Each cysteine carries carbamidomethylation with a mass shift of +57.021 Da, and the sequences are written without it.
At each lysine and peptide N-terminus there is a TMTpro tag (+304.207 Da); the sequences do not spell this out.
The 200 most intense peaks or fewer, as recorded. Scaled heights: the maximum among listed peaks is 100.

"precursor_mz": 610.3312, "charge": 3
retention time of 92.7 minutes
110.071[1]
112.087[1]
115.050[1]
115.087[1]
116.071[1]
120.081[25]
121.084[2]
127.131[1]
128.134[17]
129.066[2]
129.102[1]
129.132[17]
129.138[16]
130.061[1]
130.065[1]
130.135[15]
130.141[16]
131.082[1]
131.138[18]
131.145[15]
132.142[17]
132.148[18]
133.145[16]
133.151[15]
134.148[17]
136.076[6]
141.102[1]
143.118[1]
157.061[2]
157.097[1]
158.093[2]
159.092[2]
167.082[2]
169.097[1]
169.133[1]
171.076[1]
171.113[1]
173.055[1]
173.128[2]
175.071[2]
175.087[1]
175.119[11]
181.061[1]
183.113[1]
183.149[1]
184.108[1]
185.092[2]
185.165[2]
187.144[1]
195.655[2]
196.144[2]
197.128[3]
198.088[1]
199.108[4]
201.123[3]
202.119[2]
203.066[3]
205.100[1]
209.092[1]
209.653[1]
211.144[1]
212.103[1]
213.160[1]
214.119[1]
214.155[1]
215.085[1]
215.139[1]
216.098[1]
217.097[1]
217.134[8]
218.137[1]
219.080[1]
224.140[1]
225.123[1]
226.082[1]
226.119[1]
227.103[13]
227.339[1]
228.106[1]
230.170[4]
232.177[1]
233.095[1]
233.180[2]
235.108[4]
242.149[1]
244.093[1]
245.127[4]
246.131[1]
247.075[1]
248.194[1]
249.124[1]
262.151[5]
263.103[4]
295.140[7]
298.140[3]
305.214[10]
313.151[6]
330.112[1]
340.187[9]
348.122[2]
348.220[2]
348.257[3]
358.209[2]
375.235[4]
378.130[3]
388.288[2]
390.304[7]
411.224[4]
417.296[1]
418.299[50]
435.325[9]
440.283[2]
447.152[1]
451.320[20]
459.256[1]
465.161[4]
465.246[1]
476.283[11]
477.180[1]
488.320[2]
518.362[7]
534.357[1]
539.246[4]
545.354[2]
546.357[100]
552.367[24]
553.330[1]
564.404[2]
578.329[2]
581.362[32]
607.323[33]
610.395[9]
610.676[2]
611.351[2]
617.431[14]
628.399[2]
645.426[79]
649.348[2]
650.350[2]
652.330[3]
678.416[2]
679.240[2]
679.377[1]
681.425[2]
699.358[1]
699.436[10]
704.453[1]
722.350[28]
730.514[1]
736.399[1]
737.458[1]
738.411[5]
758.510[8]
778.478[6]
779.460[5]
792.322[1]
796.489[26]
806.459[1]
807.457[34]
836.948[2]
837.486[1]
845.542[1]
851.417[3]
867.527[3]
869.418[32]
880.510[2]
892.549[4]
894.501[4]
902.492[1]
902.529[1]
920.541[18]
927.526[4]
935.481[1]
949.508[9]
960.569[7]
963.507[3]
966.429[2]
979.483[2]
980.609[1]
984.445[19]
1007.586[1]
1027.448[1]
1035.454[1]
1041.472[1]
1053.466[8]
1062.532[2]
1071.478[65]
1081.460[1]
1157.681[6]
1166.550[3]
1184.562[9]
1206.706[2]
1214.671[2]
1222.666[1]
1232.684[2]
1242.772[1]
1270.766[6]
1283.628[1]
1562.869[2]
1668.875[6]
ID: LQVISDFDMTLSR - very strong
Calculated mass: 1827.9725 Da
Precursor error: -0.4 ppm
Share of listed intensity explained: 65%
Bonds covered: 12 of 12
Order taken from the database: none
Ions assigned: 175.12 -> y1, 262.15 -> y2, 375.24 -> y3, 476.28 -> y4, 607.32 -> y5, 722.35 -> y6, 869.42 -> y7, 984.45 -> y8, 1071.48 -> y9, 1184.56 -> y10, 1283.63 -> y11, 418.30 -> b1, 546.36 -> b2, 645.43 -> b3, 758.51 -> b4, 845.54 -> b5, 960.57 -> b6, 1222.67 -> b8, 158.09 -> y1-NH3, 245.13 -> y2-NH3, 358.21 -> y3-NH3, 459.26 -> y4-NH3, 966.43 -> y8-H2O, 1053.47 -> y9-H2O, 1166.55 -> y10-H2O, 628.40 -> b3-NH3, 390.30 -> a1, 518.36 -> a2, 617.43 -> a3, 730.51 -> a4, 173.13 -> internal IS-CO, 175.07 -> internal SD-CO, 183.11 -> internal IS-H2O, 185.17 -> internal VI-CO, 187.14 -> internal TL-CO, 197.13 -> internal TL-H2O, 201.12 -> internal IS, 203.07 -> internal SD, 205.10 -> internal MT-CO, 213.16 -> internal VI, 215.09 -> internal MT-H2O, 215.14 -> internal TL, 219.08 -> internal DM-CO, 233.10 -> internal MT, 235.11 -> internal DF-CO, 247.08 -> internal DM, 263.10 -> internal DF, 330.11 -> internal DMT-H2O, 348.12 -> internal DMT, 378.13 -> internal DFD, 465.16 -> internal SDFD, 112.09 -> immonium R-NH3, 120.08 -> immonium F, 305.21 -> cleaved tag, 127.13 -> tag reporter, 128.13 -> tag reporter, 129.13 -> tag reporter, 129.14 -> tag reporter, 130.14 -> tag reporter, 130.14 -> tag reporter, 131.14 -> tag reporter, 131.15 -> tag reporter, 132.14 -> tag reporter, 132.15 -> tag reporter, 133.15 -> tag reporter, 133.15 -> tag reporter, 134.15 -> tag reporter, 121.08 -> immonium F isotope, 246.13 -> y2-NH3 isotope

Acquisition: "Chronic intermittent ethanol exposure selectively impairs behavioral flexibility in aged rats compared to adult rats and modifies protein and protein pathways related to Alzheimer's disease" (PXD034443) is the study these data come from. Taxon: Rattus norvegicus. Digestion of the proteins employed trypsin. Data were collected on Q Exactive HF.